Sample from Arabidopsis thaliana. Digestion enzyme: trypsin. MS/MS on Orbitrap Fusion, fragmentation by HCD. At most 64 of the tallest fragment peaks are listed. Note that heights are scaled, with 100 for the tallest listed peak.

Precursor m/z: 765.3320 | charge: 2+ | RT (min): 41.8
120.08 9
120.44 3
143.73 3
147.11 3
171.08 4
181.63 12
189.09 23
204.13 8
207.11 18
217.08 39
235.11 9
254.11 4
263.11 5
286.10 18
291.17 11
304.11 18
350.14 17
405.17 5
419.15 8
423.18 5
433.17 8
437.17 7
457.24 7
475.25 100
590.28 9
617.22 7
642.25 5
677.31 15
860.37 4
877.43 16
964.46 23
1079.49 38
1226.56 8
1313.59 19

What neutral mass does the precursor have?
It is 1528.649 Da, since (m/z − 1.00728) × 2 gives that value.

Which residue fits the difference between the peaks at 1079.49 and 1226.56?
Measured gap 147.07 versus residue mass 147.07: a match to phenylalanine (F).

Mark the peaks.
imm. F = 120.08, y1 = 147.11, a2 = 189.09, y2 = 204.13, int SF-CO = 207.11, b2 = 217.08, int SF = 235.11, int FD = 263.11, b3-H2O = 286.10, y3 = 291.17, b3 = 304.11, int SFD = 350.14, b4-H2O = 433.17, y5-H2O = 457.24, y5 = 475.25, y6 = 590.28, y7 = 677.31, y9 = 877.43, y10 = 964.46, y11 = 1079.49, y12 = 1226.56, y13 = 1313.59

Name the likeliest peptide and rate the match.
SESFDSISSDPSSGK (99%)

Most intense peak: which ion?
The signal at m/z 475.25 corresponds to y5, namely the last 5 residues (PSSGK), charge 1+.

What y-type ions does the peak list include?
y1, y2, y3, y5, y6, y7, y9, y10, y11, y12 and y13.

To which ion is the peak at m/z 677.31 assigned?
What appears at m/z 677.31 is y7, namely the last 7 residues (SDPSSGK), charge 1+.

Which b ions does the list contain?
b2 and b3.